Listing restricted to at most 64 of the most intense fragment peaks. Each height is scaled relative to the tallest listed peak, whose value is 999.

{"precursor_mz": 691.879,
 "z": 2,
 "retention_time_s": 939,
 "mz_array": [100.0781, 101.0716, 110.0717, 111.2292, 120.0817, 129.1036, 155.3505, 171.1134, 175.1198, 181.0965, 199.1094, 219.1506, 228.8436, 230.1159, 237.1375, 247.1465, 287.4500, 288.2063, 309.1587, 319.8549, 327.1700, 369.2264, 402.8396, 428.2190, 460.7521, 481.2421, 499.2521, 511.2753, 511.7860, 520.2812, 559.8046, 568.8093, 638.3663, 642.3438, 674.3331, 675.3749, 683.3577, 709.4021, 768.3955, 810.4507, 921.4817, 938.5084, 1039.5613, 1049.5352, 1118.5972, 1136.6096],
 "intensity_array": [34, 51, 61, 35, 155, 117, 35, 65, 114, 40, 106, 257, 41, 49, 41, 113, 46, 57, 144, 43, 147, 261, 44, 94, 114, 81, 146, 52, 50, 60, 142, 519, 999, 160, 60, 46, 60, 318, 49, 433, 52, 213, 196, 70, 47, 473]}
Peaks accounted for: y1 +R 175.12 | y3 +PP 369.23 | y6 +PTA 638.37 | y7 +A 709.40 | y8 +T 810.45 | y9 +Q 938.51 | y10 +T 1039.56 | y10++ 520.28 | y11 +P 1136.61 | y11++ 568.81 | y12++ +F 642.34 | b2 +VF 247.15 | y9-NH3 921.48 | y9-H2O++ 460.75 | y10-H2O++ 511.28 | y11-H2O 1118.60 | y11-H2O++ 559.80 | a2 219.15 | internal PT-CO 171.11 | internal PT-H2O 181.10 | internal PT 199.11 | internal TQ 230.12 | internal PTQ-H2O 309.16 | internal PTQ 327.17 | internal PTQT 428.22 | internal PTQTA 499.25 | Q immonium 101.07 | F immonium 120.08
Ranking:
  VFPTQTAPTAPPR | 0.99
Modifications: none
Molecular formula: C63H99N17O18
Theoretical neutral mass: 1381.7354 Da
Matched intensity: 85%
Protein match: AIR synthase related protein, C-terminal domain (DEACI_1918, A0A8S0WNE0)
Order taken from the database: P8-A10

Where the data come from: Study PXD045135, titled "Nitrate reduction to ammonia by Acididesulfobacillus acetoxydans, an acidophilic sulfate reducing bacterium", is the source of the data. Sampled organism(s): Acididesulfobacillus acetoxydans. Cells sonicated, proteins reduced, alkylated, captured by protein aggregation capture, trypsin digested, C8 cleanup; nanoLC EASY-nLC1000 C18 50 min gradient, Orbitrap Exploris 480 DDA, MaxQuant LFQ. Sample conditions: strain: DSM 29876; material: cells; medium: anoxic basal medium with glycerol and yeast extract; time: mid-exponential phase; treatment: nitrate as electron acceptor (20 mM nitrate). Proteolysis: trypsin. Instrument = Orbitrap Exploris 480; fragmentation = HCD.